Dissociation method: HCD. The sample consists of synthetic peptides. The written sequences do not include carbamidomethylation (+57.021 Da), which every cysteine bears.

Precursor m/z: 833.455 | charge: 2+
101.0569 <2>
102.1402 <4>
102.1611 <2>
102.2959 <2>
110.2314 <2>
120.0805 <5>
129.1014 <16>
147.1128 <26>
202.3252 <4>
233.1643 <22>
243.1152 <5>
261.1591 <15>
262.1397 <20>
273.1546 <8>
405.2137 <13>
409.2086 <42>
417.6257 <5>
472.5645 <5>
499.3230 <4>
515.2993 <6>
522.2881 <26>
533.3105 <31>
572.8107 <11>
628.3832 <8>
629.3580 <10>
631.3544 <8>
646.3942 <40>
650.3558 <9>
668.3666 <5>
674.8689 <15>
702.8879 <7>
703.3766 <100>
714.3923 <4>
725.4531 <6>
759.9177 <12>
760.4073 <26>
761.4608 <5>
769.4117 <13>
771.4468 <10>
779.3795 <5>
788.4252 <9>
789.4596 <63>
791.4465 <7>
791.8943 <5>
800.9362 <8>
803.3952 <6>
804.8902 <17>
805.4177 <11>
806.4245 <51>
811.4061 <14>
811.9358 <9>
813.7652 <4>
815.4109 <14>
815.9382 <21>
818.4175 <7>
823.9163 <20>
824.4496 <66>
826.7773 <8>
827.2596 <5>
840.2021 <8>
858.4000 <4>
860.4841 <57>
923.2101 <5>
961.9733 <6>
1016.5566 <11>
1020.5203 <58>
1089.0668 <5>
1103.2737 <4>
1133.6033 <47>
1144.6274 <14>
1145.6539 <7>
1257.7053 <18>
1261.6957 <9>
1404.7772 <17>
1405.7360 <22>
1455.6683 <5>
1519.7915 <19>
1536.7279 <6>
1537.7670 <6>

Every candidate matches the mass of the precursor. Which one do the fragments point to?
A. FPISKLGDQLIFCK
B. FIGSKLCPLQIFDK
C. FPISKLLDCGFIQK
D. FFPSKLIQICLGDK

Option B, FIGSKLCPLQIFDK.

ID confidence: near certain, 99%
Assigned peaks:
- y1, 147.1128
- y2, 262.1397
- y3, 409.2086
- y4, 522.2881
- y5, 650.3558
- y7, 860.4841
- y8, 1020.5203
- y9, 1133.6033
- y10, 1261.6957
- y10 2+, 631.3544
- y11 2+, 674.8689
- y12, 1405.7360
- y12 2+, 703.3766
- y13 2+, 759.9177
- b2, 261.1591
- b4, 405.2137
- b5, 533.3105
- b6, 646.3942
- b7, 806.4245
- b9, 1016.5566
- b10, 1144.6274
- b10 2+, 572.8107
- b11, 1257.7053
- b11 2+, 629.3580
- b12, 1404.7772
- b12 2+, 702.8879
- b13, 1519.7915
- b13 2+, 760.4073
- y1-H2O, 129.1014
- b5-H2O, 515.2993
- b6-H2O, 628.3832
- b7-H2O, 788.4252
- a2, 233.1643
- parent-H2O 2+, 824.4496
- int. GSK, 273.1546
- immonium F, 120.0805